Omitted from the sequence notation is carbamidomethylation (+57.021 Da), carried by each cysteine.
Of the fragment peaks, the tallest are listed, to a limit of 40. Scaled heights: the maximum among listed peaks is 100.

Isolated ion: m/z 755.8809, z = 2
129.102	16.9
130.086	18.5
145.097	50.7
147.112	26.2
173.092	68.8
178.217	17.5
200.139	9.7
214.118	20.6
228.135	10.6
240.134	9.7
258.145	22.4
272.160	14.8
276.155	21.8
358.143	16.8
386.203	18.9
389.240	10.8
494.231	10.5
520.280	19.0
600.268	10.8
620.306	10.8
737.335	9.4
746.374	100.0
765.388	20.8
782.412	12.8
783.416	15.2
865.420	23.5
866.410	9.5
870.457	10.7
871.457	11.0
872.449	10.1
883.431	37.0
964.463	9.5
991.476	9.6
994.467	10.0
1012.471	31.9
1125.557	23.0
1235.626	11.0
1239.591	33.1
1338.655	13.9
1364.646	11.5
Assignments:
746.374: y6
173.092: b2
145.097: a2
883.431: y7
1239.591: y10
1012.471: y8
147.112: y1
865.420: y7-18
1125.557: y9
258.145: y2-18
276.155: y2
765.388: b7
214.118: VN internal
520.280: y4
386.203: b4
130.086: y1-17
129.102: y1-18
358.143: PEM internal
272.160: b3
1338.655: y11
1364.646: b12
389.240: y3
620.306: y10^2+
600.268: PEMLE internal
228.135: NL internal
494.231: NLEH internal
994.467: y8-18
200.139: NL-28 internal
991.476: b9
866.410: y7-17
Sequences that fit:
#1 TAVNLEHPEMLEK: confident
Mods: none; Calculated mass: 1509.7497 Da; Error: -1.6 ppm; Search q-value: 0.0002; Protein match: Glutathione S-transferase kappa 1 (GSTK1, Q9Y2Q3); Stretches of unproven order: T1-A2, P8-E9

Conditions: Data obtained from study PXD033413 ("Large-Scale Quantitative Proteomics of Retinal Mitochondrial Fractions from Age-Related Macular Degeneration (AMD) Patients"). Material from Homo sapiens was analysed. Experimental condition: material: retinal pigment epithelium, organelle-enriched fraction; clinical group: no AMD (Minnesota Grading System stage 1). Protease used: trypsin. The instrument was Orbitrap Fusion Lumos.